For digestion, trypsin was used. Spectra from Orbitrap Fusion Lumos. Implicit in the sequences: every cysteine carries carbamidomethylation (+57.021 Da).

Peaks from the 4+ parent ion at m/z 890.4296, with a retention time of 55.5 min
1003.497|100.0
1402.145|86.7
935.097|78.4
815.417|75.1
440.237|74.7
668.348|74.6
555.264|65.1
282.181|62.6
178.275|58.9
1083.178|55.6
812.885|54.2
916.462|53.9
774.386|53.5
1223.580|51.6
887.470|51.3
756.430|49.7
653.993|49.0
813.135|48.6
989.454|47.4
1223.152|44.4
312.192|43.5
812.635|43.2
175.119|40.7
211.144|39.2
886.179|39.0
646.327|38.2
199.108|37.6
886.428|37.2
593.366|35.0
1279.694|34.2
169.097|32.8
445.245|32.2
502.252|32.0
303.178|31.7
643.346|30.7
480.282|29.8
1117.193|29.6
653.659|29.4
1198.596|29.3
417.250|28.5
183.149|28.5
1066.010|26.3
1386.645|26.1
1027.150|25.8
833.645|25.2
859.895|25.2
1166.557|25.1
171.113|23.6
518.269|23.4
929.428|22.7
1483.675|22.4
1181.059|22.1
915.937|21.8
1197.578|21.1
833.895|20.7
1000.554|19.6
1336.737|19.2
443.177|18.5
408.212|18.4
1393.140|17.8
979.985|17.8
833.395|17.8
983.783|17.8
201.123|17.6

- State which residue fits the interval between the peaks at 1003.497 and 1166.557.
  The difference is 163.060, which corresponds to tyrosine (Y), residue mass 163.063.

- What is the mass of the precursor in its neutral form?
  3557.689 Da, obtained as 4 × (m/z − 1.00728).

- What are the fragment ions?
  * 175.119 = y1 +R
* 303.178 = y2 +Q
* 440.237 = y3 +H
* 555.264 = y4 +D
* 668.348 = y5 +I
* 815.417 = y6 +F
* 408.212 = y6²⁺
* 916.462 = y7 +T
* 1003.497 = y8 +S
* 502.252 = y8²⁺
* 1166.557 = y9 +Y
* 1223.580 = y10 +G
* 1386.645 = y11 +Y
* 915.937 = y15²⁺
* 979.985 = y16²⁺ +K
* 653.659 = y16³⁺
* 1066.010 = y18²⁺ +GN[+0.9840]
* 1181.059 = y20²⁺ +TE
* 1402.145 = y24²⁺
* 935.097 = y24³⁺
* 1483.675 = y25²⁺ +Y
* 989.454 = y25³⁺
* 1027.150 = y26³⁺ +I
* 1083.178 = y28³⁺ +PA
* 812.635 = y28⁴⁺
* 211.144 = b2 +IP
* 312.192 = b3 +T
* 480.282 = b5 +PA
* 593.366 = b6 +I
* 756.430 = b7 +Y
* 1198.596 = b11
* 1393.140 = y24-H2O²⁺
* 183.149 = a2
* 886.179 = p-NH3⁴⁺
* 169.097 = PA internal
* 171.113 = PT-CO internal
* 199.108 = PT internal
* 282.181 = PAI internal
* 443.177 = PTED internal
* 445.245 = PAIY internal
* 643.346 = PTPAIY internal
* 653.993 = y16³⁺+i
* 812.885 = y28⁴⁺+i
* 813.135 = y28⁴⁺+2i
* 886.428 = p-NH3⁴⁺+i

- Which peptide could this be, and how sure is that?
  IPTPAIYPTEDTEGN[+0.9840]KLTTEYGYSTFIDHQR (confidence 95%)